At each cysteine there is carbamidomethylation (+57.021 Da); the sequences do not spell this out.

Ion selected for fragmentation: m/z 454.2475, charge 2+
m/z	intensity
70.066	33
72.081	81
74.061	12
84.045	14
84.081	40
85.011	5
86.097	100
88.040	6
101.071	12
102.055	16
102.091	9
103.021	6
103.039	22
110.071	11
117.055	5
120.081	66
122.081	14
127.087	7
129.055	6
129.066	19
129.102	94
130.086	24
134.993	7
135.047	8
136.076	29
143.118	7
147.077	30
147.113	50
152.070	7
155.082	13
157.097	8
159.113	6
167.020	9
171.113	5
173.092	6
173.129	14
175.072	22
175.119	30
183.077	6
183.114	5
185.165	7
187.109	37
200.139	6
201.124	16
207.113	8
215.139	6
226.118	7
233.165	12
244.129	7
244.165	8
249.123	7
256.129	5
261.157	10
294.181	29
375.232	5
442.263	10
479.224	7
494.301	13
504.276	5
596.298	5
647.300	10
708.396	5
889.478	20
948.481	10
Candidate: QADVTVFK [leaning, 75%]
Observed mass: 906.480 Da
Explained peaks: y1-H2O (129.102); imm V (72.081); imm F (120.081); y1 (147.113); imm K-NH3 (84.081); y2 (294.181); y1-NH3 (130.086); imm Q-NH3 (84.045); y4 (494.301); imm T (74.061); a1 (101.071); imm D (88.040); b2-NH3 (183.077); y6 (708.396); b6-H2O (596.298)

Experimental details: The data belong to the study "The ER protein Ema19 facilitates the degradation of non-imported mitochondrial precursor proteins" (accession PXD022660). The study's record names Chlamydomonas reinhardtii and Saccharomyces cerevisiae. Experimental condition: material: cell lysate; medium: full medium with 2% glucose; extract: GFP-Trap co-immunoprecipitation, on-bead tryptic digest. Digestion was done with trypsin. MS instrument: Q Exactive HF. Fragments with a clear isotope pattern were recalculated as singly charged ions.